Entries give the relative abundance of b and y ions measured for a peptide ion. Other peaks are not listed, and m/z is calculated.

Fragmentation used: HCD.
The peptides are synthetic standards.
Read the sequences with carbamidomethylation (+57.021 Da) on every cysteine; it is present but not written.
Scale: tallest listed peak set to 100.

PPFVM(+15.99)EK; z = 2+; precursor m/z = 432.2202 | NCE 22
766.3804, 92 y6; 717.3276, 12 b6; 669.3276, 20 y5; 588.2850, 3 b5; 522.2592, 4 y4; 441.2496, 2 b4; 383.6938, 100 y6²⁺; 335.1674, 3 y5²⁺;
276.1554, 1 y2; 195.1128, 5 b2; 147.1128, 6 y1

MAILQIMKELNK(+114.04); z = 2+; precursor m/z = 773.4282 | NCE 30
1285.7007, 15 b11; 1230.6875, 38 y9; 1171.6577, 23 b10; 1117.6034, 47 y8; 1058.5737, 18 b9; 989.5448, 60 y7; 876.4608, 73 y6; 745.4203, 34 y5;
672.3894, 9 y10²⁺; 670.3956, 27 b6; 615.8474, 11 y9²⁺; 557.3116, 21 b5; 488.2827, 7 y3; 429.2530, 21 b4; 375.1987, 43 y2; 316.1689, 100 b3;
261.1557, 62 y1; 203.0849, 71 b2

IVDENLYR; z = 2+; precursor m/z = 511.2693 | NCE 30
908.4472, 27 y7; 809.3788, 100 y6; 694.3519, 14 y5; 565.3093, 8 y4; 451.2664, 3 y3; 338.1823, 4 y2; 328.1867, 3 b3; 213.1598, 18 b2;
175.1190, 5 y1

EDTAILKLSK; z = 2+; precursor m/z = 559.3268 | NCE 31
884.5088, 10 b8; 873.5768, 36 y8; 772.5291, 38 y7; 701.4920, 64 y6; 588.4079, 88 y5; 530.2457, 8 b5; 494.8055, 23 y9²⁺; 475.3239, 39 y4;
437.2920, 45 y8²⁺; 417.1616, 18 b4; 386.7682, 11 y7²⁺; 351.2496, 11 y6²⁺; 347.2289, 36 y3; 346.1245, 21 b3; 245.0768, 34 b2; 234.1448, 35 y2;
147.1128, 100 y1

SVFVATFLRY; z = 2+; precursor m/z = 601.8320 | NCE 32
1016.5564, 46 y8; 869.4880, 38 y7; 770.4196, 100 y6; 752.3978, 6 b7; 699.3824, 38 y5; 598.3348, 14 y4; 504.2816, 1 b5; 451.2664, 7 y3;
433.2445, 6 b4; 338.1823, 6 y2; 334.1761, 37 b3; 187.1077, 34 b2; 182.0812, 1 y1